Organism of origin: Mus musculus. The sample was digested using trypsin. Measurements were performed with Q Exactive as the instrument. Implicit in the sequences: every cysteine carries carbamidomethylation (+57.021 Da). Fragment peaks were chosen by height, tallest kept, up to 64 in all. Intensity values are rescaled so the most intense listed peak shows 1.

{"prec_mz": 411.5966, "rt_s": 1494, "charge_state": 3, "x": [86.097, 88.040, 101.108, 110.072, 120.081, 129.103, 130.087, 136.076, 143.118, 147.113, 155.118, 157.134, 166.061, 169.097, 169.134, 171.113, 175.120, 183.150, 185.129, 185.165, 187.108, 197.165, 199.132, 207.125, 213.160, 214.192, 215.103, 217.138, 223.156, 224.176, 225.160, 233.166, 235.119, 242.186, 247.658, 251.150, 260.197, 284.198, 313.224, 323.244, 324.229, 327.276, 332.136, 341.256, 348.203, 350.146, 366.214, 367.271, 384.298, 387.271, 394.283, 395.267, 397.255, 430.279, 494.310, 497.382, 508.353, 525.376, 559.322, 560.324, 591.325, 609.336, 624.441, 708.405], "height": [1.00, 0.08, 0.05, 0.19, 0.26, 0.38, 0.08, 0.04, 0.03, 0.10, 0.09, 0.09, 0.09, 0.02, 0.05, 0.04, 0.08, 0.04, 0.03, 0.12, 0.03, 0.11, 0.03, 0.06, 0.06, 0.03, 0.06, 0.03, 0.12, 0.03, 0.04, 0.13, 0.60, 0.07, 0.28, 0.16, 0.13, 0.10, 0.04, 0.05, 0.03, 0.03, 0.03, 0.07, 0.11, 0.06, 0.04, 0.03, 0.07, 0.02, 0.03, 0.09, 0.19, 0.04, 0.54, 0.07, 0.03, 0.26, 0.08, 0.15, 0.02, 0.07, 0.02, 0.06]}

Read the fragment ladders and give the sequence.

Precursor (3+) at m/z 411.5966: neutral mass 1231.768 Da.

y series read C-terminus first; origin at water plus a proton (19.018):
y1 147.113: +128.095 = K
y2 260.197: +113.084 = L/I
y3 397.255: +137.058 = H
y4 494.310: +97.055 = P
y5 609.336: +115.026 = D
y6 708.405: +99.069 = V
From: last y ion; to: whole peptide (MH+); difference: 524.37 = an unassigned stretch

b ladder, starting at 1.007 for a proton, read from the N-terminus:
b2 242.186: +241.179 = a gap that may be K + L/I (this step gives no order)
b3 341.256: +99.070 = V
b5 525.376: +184.120 = a gap that may be A + L/I (this step gives no order)
b6 624.441: +99.065 = V

From these steps alone: [241.179]V[184.120]VDPHLK. Any L could be I.

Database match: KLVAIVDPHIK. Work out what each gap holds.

KL weighs 241.179, for the gap of 241.179.
AI weighs 184.121, for the gap of 184.120.
The peptide's calculated mass is 1231.765 Da.

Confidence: 0.99
Fragment ions:
m/z 86.097: imm L/I
m/z 235.119: internal-PH
m/z 494.310: y_4
m/z 129.103: y_1-H2O
m/z 247.658: y_4^2
m/z 525.376: b_5
m/z 110.072: imm H
m/z 397.255: y_3
m/z 251.150: internal-HI
m/z 260.197: y_2
m/z 185.165: internal-LV-CO
m/z 223.156: internal-HI-CO
m/z 348.203: internal-PHI
m/z 147.113: y_1
m/z 284.198: internal-LVA
m/z 395.267: b_4-NH3
m/z 157.134: internal-AI-CO
m/z 130.087: y_1-NH3
m/z 88.040: imm D
m/z 497.382: a_5
m/z 242.186: b_2
m/z 341.256: b_3
m/z 609.336: y_5
m/z 213.160: internal-LV
m/z 708.405: y_6
m/z 350.146: internal-DPH
m/z 207.125: internal-PH-CO
m/z 215.103: internal-VD
m/z 101.108: a_1
m/z 323.244: b_3-H2O
m/z 171.113: internal-VA
m/z 225.160: b_2-NH3
m/z 185.129: internal-AI
m/z 143.118: internal-VA-CO
m/z 187.108: internal-VD-CO
m/z 214.192: a_2
m/z 324.229: b_3-NH3
m/z 224.176: b_2-H2O
m/z 508.353: b_5-NH3
m/z 199.132: y_3^2
m/z 394.283: b_4-H2O
m/z 591.325: y_5-H2O
m/z 624.441: b_6